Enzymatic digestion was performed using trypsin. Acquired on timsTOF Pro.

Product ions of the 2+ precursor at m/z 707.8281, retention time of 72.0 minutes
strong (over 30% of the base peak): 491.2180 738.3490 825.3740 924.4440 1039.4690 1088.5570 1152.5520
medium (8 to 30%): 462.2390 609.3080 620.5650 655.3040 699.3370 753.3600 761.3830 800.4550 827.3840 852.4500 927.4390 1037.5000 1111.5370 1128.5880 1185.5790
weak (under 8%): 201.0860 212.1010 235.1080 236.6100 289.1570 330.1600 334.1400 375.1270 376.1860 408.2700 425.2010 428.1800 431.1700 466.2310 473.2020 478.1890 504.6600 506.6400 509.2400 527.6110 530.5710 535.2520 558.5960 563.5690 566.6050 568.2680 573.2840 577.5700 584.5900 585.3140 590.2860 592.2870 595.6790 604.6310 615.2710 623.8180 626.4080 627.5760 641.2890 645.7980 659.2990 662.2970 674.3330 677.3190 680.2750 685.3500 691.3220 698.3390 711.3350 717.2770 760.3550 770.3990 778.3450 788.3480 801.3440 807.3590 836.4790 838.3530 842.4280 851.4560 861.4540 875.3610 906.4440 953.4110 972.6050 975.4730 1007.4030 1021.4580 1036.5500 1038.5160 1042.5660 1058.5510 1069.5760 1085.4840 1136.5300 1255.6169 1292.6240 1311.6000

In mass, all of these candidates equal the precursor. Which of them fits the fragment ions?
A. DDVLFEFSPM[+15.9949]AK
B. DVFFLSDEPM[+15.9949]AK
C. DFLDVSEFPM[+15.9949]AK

Select C (DFLDVSEFPM[+15.9949]AK).

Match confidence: high
Peak identities: 1039.4690 y9, 825.3740 y7, 924.4440 y8, 738.3490 y6, 1152.5520 y10, 491.2180 b4, 1088.5570 y10-CH4SO, 462.2390 y4, 761.3830 y7-CH4SO, 609.3080 y5, 376.1860 b3, 807.3590 y7-H2O, 975.4730 y9-CH4SO, 590.2860 b5, 592.2870 y5-NH3, 906.4440 y8-H2O, 677.3190 b6, 788.3480 b7-H2O, 235.1080 a2, 1021.4580 y9-H2O, 659.2990 b6-H2O, 473.2020 b4-H2O, 568.2680 y10-NH3++, 953.4110 b8